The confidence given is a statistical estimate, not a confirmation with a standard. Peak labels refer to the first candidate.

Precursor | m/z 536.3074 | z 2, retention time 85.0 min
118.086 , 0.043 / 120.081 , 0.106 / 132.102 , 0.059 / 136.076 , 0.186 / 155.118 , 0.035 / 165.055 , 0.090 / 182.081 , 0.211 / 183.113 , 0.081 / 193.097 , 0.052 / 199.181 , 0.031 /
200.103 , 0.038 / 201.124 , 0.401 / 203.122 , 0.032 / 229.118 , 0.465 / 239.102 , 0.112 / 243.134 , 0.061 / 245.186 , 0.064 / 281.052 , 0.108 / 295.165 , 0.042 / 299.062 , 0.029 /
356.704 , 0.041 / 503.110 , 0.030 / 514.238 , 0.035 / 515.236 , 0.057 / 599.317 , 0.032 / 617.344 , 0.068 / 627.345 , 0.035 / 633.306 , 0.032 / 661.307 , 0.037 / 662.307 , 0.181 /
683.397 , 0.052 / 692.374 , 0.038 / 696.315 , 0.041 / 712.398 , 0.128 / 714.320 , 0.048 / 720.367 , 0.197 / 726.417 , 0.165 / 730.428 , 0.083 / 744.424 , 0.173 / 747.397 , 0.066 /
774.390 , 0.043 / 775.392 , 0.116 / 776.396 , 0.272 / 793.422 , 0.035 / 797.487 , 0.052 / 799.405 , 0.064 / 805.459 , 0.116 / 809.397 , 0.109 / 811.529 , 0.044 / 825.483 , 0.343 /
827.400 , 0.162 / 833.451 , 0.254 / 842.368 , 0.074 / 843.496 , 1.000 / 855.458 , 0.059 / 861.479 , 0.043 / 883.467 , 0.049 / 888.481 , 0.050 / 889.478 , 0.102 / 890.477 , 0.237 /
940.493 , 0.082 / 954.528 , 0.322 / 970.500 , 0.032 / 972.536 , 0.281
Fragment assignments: {"y1": 118.086, "a2": 201.124, "b2": 229.118, "int(LE)": 243.134, "b6^2": 356.704, "b5": 599.317, "b6": 712.398, "y6-H2O": 726.417, "y6": 744.424, "a7": 797.487, "b7": 825.483, "y7": 843.496, "b8": 954.528, "y8": 972.536}
Sequence: VEVDRILEV
Match probability: 99%
Other possibilities: none found
Formula: C47H82N12O16; Calculated monoisotopic mass: 1070.5972 Da; Bonds covered: 7 of 8; From protein: Chromodomain-helicase-DNA-binding protein 6 (CHD6, Q8TD26); Location: 375-383; Species: Homo sapiens

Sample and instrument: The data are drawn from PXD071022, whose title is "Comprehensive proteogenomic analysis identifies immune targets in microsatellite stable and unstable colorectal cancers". Sample species: Homo sapiens. Recorded for this sample: material: primary tumor tissue (large intestine); clinical group: mucinous adenocarcinoma; extract: HLA class I peptides (W6/32 immunoprecipitation). No protease was used to prepare these peptides. The instrument was Orbitrap Ascend.